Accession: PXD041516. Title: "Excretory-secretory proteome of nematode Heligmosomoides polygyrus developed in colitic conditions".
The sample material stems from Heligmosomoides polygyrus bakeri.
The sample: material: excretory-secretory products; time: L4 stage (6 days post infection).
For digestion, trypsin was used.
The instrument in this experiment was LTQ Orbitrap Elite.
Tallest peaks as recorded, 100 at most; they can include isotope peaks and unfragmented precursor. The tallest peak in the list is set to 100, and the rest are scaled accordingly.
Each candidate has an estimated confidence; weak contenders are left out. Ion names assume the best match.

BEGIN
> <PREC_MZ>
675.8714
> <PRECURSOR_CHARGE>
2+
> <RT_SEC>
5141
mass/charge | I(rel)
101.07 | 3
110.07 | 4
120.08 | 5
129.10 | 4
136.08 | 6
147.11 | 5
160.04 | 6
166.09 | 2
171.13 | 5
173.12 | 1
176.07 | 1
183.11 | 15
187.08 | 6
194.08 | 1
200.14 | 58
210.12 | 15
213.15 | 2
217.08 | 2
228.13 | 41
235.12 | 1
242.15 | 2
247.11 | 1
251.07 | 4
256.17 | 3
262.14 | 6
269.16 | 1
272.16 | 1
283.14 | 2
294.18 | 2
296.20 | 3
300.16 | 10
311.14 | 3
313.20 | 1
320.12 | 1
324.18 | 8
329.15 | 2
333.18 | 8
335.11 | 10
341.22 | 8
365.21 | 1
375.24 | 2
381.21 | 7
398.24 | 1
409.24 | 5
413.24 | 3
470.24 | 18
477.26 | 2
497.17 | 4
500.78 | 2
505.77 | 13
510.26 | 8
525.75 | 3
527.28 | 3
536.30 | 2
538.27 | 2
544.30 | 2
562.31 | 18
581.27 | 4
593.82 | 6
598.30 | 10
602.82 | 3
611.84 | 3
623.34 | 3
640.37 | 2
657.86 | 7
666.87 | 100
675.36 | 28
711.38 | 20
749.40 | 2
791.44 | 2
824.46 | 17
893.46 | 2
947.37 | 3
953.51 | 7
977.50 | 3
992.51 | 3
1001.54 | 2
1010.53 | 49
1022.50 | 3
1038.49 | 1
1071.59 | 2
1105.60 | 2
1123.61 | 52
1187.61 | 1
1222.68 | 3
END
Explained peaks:
- y1 +K, 147.11
- y2 +D, 262.14
- y3 +A, 333.18
- y4 +H, 470.24
- y5 +Q, 598.30
- y6 +L, 711.38
- y7 +I, 824.46
- y8 +E, 953.51
- y8^2+, 477.26
- y9 +G, 1010.53
- y9^2+, 505.77
- y10 +I, 1123.61
- y10^2+, 562.31
- y11 +V, 1222.68
- y11^2+, 611.84
- b2 +QV, 228.13
- b3 +I, 341.22
- b4 +G, 398.24
- b5 +E, 527.28
- b6 +I, 640.37
- b11^2+, 602.82
- y5-NH3, 581.27
- y9-H2O, 992.51
- y10-H2O, 1105.60
- b2-H2O, 210.12
- b4-NH3, 381.21
- b5-NH3, 510.26
- b6-NH3, 623.34
- b9-NH3, 1001.54
- b9-H2O^2+, 500.78
- b10-H2O, 1071.59
- b10-H2O^2+, 536.30
- b11-NH3, 1187.61
- b11-H2O^2+, 593.82
- a2, 200.14
- p-H2O^2+, 666.87
- int. LQ, 242.15
- int. IGE, 300.16
- int. IGEI, 413.24
- imm. H, 110.07
Proposed peptide: QVIGEILQHADK
Certainty: 99%
Mods: none; Formula: C59H99N17O19; Theoretical neutral mass: 1349.7303 Da; Error: -1.5 ppm; Matched intensity: 75%; Bond coverage: 11 of 11